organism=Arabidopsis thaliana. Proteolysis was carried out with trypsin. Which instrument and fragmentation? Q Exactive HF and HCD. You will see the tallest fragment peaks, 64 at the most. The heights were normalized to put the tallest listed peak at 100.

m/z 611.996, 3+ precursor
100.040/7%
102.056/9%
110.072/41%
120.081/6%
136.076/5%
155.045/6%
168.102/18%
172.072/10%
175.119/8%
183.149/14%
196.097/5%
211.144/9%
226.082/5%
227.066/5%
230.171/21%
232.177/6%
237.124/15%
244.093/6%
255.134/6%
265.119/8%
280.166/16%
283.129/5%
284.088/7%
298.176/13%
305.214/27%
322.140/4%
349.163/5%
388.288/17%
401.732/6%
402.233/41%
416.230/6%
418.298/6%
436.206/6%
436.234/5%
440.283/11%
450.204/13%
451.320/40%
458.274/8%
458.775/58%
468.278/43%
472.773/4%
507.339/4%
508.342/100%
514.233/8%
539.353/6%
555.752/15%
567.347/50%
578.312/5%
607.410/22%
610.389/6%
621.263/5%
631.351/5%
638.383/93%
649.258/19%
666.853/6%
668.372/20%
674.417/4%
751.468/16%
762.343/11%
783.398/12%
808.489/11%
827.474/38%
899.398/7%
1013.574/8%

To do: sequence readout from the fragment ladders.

The precursor is at m/z 611.996, its charge is 3+, and its neutral mass is 1832.966 Da.

Beginning at water plus a proton (19.018), read the y ions from the C-terminus:
y1 451.320: +432.302 = K(+304.21)
y2 508.342: +57.022 = G
y3 668.372: +160.030 = C(+57.02)
y4 783.398: +115.026 = D
Interval from the last y ion to the full peptide (MH+): 1050.58 = residues left unassigned

b ions, from the N-terminus, starting at a proton (1.007):
b1 468.278: +467.271 = Y with the terminal +304.21
b2 567.347: +99.069 = V
b3 638.383: +71.036 = A
b4 751.468: +113.085 = L/I
b5 808.489: +57.021 = G

Given the precursor mass, the b ion at 808.489 and the y ion at 783.398 break bonds that are 243.09 apart: a gap that may be D + Q, or E + N, or G + W (this step gives no order)

What the steps support is (+304.21)-YVALG[243.09 Da]DC(+57.02)GK(+304.21); they leave the rest open. I and L are not distinguished.

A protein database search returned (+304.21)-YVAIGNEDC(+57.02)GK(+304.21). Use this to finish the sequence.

Gap 243.09 -> NE (243.086)
Its calculated mass is 1832.959 Da, and the precursor gives 1832.966.

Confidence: near certain, 99%
What each peak is: y(1) = 451.320, y(2) = 508.342, y(3) = 668.372, y(4) = 783.398, b(1) = 468.278, b(2) = 567.347, b(3) = 638.383, b(4) = 751.468, b(5) = 808.489, a(1) = 440.283, a(2) = 539.353, a(3) = 610.389, int(GN) = 172.072, int(NE-H2O) = 226.082, int(NE) = 244.093, imm E = 102.056, imm Y = 136.076, whole tag = 305.214